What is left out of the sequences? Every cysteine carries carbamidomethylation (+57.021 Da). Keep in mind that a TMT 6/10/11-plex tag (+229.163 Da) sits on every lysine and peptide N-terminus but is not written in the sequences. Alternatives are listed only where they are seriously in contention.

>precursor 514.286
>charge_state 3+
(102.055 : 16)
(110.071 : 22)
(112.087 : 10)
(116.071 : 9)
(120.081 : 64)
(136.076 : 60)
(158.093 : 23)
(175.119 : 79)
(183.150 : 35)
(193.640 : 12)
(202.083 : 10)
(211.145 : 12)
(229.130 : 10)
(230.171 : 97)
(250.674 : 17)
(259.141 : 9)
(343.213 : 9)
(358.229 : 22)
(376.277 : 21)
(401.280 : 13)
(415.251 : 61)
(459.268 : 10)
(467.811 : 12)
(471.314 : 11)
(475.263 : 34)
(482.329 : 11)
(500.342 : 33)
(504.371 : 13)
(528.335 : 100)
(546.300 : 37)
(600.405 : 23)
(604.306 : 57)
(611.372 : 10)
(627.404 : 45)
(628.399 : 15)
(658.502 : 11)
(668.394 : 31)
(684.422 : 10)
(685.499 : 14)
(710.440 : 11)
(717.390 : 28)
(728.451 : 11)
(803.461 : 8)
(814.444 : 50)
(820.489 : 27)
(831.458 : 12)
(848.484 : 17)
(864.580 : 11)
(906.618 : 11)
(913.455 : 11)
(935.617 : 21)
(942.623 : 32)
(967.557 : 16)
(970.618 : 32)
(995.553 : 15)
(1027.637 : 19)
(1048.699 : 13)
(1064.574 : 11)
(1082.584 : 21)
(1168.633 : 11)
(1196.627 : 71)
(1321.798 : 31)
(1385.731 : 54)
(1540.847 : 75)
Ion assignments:
y1 +R: 175.119
y4 +NVA: 459.268
y5 +S: 546.300
y8 +GYF: 913.455
b1^2 +R: 193.640
b3 +LE: 628.399
b4^2 +G: 343.213
b5 +Y: 848.484
b6 +F: 995.553
b7 +S: 1082.584
b8 +N: 1196.627
y1-NH3: 158.093
y2-NH3: 229.130
b2-NH3: 482.329
b3-NH3: 611.372
b4-NH3: 668.394
b5-NH3: 831.458
b7-H2O: 1064.574
a3: 600.405
a5: 820.489
a6: 967.557
a8: 1168.633
precursor: 1540.847
E immonium: 102.055
R-NH3 immonium: 112.087
F immonium: 120.081
Y immonium: 136.076
intact tag: 230.171
Peptide matches: {"RLEGYFSNVAR": "99%"}
Mods: only the fixed ones; Formula: C66[13C]4H110N19[15N]O19; Theoretical neutral mass: 1539.8361 Da; Intensity explained: 47%; Cleavages seen: 8 of 10; Protein match: Cadherin EGF LAG seven-pass G-type receptor 1 (CELSR1, Q9NYQ6); Order not shown by the fragments: L2-E3, V9-A10

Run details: organism=Homo sapiens. Protein digestion was performed with trypsin. Data acquired on Q Exactive HF-X. Note that fragments of known charge are reported as if singly charged.